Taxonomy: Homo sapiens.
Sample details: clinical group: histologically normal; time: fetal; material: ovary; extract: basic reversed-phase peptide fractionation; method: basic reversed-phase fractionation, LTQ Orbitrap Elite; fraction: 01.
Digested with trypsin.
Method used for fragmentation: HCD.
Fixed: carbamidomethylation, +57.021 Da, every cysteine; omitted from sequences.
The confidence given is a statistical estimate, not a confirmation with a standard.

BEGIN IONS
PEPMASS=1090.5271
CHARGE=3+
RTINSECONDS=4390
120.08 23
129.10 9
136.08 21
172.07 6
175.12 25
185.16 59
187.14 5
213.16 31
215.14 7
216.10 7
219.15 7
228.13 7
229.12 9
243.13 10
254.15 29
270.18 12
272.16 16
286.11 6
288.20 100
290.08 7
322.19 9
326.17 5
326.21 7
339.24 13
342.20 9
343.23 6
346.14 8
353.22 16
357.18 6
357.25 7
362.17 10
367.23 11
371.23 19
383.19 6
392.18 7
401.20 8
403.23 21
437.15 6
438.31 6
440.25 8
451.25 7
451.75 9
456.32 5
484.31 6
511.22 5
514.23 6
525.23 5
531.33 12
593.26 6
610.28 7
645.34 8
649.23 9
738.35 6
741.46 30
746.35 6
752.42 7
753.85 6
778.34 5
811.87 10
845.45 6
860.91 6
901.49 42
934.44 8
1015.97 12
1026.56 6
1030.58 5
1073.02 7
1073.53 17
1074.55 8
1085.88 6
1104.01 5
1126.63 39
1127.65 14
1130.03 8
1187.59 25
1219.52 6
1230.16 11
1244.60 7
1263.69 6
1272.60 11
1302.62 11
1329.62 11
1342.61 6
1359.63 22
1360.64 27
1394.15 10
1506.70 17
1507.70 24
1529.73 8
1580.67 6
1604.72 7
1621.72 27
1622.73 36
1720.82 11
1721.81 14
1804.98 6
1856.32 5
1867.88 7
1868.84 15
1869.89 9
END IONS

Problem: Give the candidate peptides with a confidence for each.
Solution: {"VLGTLENGNLDLYFVDFGDNGDCPLKDLR": "high, 99%"}

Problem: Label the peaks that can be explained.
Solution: {"120.08": "F immonium", "136.08": "Y immonium", "172.07": "int NG", "175.12": "y1", "185.16": "a2", "187.14": "int TL-CO", "213.16": "b2", "215.14": "int TL", "228.13": "int NL", "229.12": "int LD", "243.13": "int LE", "254.15": "int LGT-H2O", "270.18": "b3", "272.16": "int LGT", "286.11": "int NGN", "288.20": "y2", "339.24": "int PLK", "342.20": "int LDL", "343.23": "a4", "353.22": "b4-H2O", "357.18": "int LEN", "362.17": "int FVD", "371.23": "b4", "392.18": "int DLY", "401.20": "int GTLE", "403.23": "y3", "451.25": "y7^2", "456.32": "a5", "484.31": "b5", "525.23": "int YFVD", "531.33": "y4", "741.46": "y6", "753.85": "y13^2", "860.91": "y15^2", "901.49": "y7", "934.44": "y16^2", "1015.97": "y17^2", "1130.03": "y19^2", "1187.59": "y10", "1302.62": "y11", "1342.61": "y12-NH3", "1359.63": "y12", "1360.64": "y12 M+1", "1506.70": "y13", "1507.70": "y13 M+1", "1621.72": "y14", "1622.73": "y14 M+1"}

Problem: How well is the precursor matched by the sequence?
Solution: The theoretical value, m/z 1090.5310, yields a relative error of -3.5 ppm.

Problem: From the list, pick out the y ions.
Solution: y1, y2, y3, y4, y6, y7, y10, y11, y12, y13, y14, y15, y16, y17 and y19.

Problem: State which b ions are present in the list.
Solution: b2, b3, b4 and b5.